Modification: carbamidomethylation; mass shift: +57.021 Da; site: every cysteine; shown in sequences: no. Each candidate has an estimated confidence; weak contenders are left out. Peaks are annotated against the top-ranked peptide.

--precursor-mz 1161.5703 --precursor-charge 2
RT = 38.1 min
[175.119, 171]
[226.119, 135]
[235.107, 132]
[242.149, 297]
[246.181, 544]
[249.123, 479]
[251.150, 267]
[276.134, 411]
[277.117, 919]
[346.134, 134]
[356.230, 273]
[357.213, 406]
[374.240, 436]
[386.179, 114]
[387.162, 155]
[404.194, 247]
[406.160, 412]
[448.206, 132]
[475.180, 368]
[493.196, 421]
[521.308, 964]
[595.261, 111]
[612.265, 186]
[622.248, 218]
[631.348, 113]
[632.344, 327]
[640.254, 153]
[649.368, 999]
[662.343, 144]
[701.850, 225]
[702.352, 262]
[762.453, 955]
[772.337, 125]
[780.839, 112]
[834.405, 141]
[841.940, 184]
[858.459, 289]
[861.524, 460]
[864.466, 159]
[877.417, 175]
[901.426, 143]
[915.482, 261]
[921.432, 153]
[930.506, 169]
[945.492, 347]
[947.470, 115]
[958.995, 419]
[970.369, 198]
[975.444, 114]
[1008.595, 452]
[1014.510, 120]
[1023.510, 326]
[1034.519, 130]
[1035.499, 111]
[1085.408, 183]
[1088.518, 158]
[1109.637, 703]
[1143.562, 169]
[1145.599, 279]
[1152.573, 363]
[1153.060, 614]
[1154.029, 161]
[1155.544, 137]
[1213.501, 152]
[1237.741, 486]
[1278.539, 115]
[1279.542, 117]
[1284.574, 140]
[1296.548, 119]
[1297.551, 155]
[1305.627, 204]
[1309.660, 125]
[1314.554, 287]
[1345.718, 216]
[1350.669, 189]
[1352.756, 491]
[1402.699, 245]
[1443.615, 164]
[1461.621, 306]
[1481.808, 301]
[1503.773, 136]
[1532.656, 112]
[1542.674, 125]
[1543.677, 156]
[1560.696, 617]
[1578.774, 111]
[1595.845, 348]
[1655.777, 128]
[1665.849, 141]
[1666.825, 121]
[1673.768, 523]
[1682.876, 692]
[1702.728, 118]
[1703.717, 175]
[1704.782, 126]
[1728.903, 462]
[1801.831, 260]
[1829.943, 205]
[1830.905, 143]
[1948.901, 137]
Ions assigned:
mz,ion
246.181,y2+
374.240,y3+
521.308,y4+
649.368,y5+
762.453,y6+
861.524,y7+
1008.595,y8+
1109.637,y9+
1237.741,y10+
1352.756,y11+
1481.808,y12+
1595.845,y13+
1682.876,y14+
841.940,y14++
1829.943,y15+
915.482,y15++
958.995,y16++
1023.510,y17++
277.117,b2+
406.160,b3+
493.196,b4+
640.254,b5+
970.369,b8+
1085.408,b9+
1213.501,b10+
1314.554,b11+
1461.621,b12+
1560.696,b13+
780.839,b13++
1673.768,b14+
1801.831,b15+
901.426,b15++
1948.901,b16+
1088.518,b18++
356.230,y3-H2O+
357.213,y3-NH3+
632.344,y5-NH3+
1665.849,y14-NH3+
1014.510,y17-H2O++
475.180,b4-H2O+
622.248,b5-H2O+
1296.548,b11-H2O+
1443.615,b12-H2O+
1542.674,b13-H2O+
1543.677,b13-NH3+
772.337,b13-NH3++
1655.777,b14-H2O+
249.123,a2+
612.265,a5+
1152.573,precursor-H2O++
1153.060,precursor-NH3++
235.107,SF internal
242.149,IQ internal
276.134,QF internal
404.194,QFQ internal
1297.551,b11-H2O+ iso1
Candidates, best first: {"FEESFSNEDKTFVIQFQVK": "99%"}
Mass error: +1.9 ppm
Backbone bonds with an ion: 17 of 18
Residues whose order the peaks leave open: F1-E2

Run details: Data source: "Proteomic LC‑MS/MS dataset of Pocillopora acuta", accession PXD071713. Taxon: Pocillopora acuta. Pools of 10 larvae extracted with TFA and neutralised with Tris, reduced (TCEP), alkylated (chloroacetamide), trypsin-digested and C18-desalted. NanoLC on CSH C18 with a 45 min gradient, Q Exactive HF, positive ESI, Top20 DDA. Protease: trypsin. Instrument: Q Exactive HF (fragmentation by HCD).